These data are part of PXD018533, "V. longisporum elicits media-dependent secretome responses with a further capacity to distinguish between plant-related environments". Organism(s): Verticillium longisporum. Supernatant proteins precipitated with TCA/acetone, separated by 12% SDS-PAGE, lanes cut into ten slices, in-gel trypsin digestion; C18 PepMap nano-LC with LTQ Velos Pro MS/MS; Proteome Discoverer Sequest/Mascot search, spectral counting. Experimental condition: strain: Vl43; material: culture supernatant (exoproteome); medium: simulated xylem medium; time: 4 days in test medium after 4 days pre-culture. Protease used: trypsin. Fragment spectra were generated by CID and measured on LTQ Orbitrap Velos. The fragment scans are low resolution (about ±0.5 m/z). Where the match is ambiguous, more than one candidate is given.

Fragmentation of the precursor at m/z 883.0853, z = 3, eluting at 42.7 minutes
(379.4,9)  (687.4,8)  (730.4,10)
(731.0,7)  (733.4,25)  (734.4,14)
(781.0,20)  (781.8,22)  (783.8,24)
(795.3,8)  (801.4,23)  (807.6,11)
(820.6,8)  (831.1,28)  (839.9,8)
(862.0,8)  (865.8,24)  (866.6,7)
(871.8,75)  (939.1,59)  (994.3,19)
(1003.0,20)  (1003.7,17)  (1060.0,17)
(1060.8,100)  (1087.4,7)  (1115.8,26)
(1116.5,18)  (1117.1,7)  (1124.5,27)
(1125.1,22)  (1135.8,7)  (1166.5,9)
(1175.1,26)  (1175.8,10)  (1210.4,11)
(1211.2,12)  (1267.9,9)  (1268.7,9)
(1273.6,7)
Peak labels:
379.4: y3
730.4: y13^2
733.4: y7
734.4: y7 13C
781.0: y14^2
1060.0: y19^2
1087.4: b10
1124.5: y20^2
1210.4: y22^2
1267.9: y23^2
Leading candidate: IDATQDQTDVTSFNHLQPAADGFR
Probability: 90%
Alternative assignments: n/a
Elemental formula: C113H171N33O41; Monoisotopic mass: 2646.2310 Da; Error: +1.2 ppm; Cleavages seen: 8 of 23; Neutral mass: 2646.234 Da; Order taken from the database: A3-T4, D6-V10, S12-Q17, P18-D21, G22-R24